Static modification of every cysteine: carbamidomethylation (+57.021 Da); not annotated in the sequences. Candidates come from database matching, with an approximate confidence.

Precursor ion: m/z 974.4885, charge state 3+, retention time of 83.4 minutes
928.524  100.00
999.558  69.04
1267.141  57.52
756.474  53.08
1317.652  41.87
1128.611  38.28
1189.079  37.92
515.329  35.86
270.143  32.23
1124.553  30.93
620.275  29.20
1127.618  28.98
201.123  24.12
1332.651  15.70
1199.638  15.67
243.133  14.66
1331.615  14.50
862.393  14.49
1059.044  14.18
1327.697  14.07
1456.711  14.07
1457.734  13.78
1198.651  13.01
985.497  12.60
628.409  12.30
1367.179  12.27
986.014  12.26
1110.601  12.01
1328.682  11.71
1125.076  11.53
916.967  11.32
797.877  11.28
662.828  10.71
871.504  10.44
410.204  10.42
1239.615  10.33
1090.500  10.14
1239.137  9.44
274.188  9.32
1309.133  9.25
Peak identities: -
Best hit: unassigned
Observed mass: 2920.444 Da

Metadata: Sample organism: Drosophila melanogaster. The sample: material: flight muscle. The peptides result from digestion with trypsin. These are HCD spectra acquired on Q Exactive HF.